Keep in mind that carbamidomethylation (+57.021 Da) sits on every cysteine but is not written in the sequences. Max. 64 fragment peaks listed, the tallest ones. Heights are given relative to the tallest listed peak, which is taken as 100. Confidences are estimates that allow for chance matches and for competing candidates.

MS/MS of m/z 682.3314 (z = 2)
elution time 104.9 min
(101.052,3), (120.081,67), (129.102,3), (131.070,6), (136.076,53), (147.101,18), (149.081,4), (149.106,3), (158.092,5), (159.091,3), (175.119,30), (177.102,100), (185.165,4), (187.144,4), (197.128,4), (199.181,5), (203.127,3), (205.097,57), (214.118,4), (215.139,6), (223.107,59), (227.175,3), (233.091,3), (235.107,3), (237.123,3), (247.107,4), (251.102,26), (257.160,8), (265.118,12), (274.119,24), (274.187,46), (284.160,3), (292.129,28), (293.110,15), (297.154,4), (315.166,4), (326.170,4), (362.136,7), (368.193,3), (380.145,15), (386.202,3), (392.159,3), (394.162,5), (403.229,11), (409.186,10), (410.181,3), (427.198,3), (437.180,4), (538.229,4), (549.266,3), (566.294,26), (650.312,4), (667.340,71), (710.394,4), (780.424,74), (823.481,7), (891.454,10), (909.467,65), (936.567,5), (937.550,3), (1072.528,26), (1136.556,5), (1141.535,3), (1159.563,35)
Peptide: GFSYEITYEVR (99%)
Modified residues: none; Molecular formula: C63H90N14O20; Calculated monoisotopic mass: 1362.6456 Da; Error: +2.0 ppm; Explained intensity: 88%; Bond coverage: 9 of 10; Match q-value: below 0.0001; From protein: Dynein light chain (LC10, A8J5C4); Precursor neutral mass: 1362.648 Da; Order taken from the database: G1-F2
Peak annotations: 120.081 is Imm-F | 136.076 is Imm-Y | 158.092 is y1-NH3 | 175.119 is y1 | 177.102 is a2 | 187.144 is IT-CO internal | 197.128 is IT-H2O internal | 205.097 is b2 | 215.139 is IT internal | 223.107 is SY-CO internal | 233.091 is SY-H2O internal | 235.107 is FS internal | 237.123 is TY-CO internal | 247.107 is TY-H2O internal | 251.102 is SY internal | 257.160 is y2-NH3 | 265.118 is TY internal | 274.119 is b3-H2O | 274.187 is y2 | 292.129 is b3 | 293.110 is YE internal | 362.136 is SYE-H2O internal | 380.145 is SYE internal | 386.202 is y3-NH3 | 394.162 is TYE internal | 403.229 is y3 | 437.180 is b4-H2O | 549.266 is y4-NH3 | 566.294 is y4 | 650.312 is y5-NH3 | 667.340 is y5 | 780.424 is y6 | 891.454 is y7-H2O | 909.467 is y7 | 1072.528 is y8 | 1159.563 is y9

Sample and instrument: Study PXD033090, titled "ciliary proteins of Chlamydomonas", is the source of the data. Sample source (organism): Chlamydomonas reinhardtii. Proteolysis: trypsin. Fragmentation: HCD; instrument: Q Exactive HF.